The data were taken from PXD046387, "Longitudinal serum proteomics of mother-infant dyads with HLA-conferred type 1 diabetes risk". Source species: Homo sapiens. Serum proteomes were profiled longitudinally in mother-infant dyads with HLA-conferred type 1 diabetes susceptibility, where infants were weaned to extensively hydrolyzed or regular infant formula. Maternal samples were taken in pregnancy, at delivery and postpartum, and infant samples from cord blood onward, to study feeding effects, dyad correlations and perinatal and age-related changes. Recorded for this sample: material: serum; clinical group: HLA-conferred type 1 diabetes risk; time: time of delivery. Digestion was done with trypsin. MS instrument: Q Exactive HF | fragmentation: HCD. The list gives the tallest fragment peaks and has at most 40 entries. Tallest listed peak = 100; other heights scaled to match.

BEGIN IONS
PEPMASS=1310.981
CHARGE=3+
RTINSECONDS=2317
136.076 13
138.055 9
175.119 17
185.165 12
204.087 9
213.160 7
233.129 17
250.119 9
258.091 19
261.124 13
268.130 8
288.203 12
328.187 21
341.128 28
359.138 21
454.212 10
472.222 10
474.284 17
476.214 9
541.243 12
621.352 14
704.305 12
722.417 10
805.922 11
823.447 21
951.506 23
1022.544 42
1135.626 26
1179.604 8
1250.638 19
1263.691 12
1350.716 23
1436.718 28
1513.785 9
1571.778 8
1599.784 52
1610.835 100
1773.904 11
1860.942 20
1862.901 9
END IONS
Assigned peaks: y_1 at 175.119; y_2 at 288.203; y_3 at 474.284; y_4 at 621.352; y_6 at 823.447; y_7 at 951.506; y_8 at 1022.544; y_9 at 1135.626; y_10 at 1263.691; y_11 at 1350.716; y_12 at 1513.785; y_13 at 1610.835; y_13++ at 805.922; y_14 at 1773.904; y_15 at 1860.942; b_2 at 213.160; b_3 at 328.187; b_11 at 1179.604; b_12 at 1250.638; b_13 at 1436.718; b_14 at 1599.784; a_2 at 185.165; a_14 at 1571.778; int YP-CO at 233.129; int PC(cam) at 258.091; int YP at 261.124; int PC(cam)T-H2O at 341.128; int PC(cam)T at 359.138; int PC(cam)TI at 472.222; int PYSQ at 476.214; imm Y at 136.076
ID: VIDLSEGISQHAWYPC(cam)TISYPYSQLAQTTFWLR
Est. probability: 99%
Modifications: carbamidomethylation on C16 | Elemental formula: C182H264N44O52S | Monoisotopic mass: 3929.9087 Da | Bond coverage: 20 of 32 | Source protein: Pappalysin-1 (PAPPA, Q13219) | Measured neutral mass: 3929.921 Da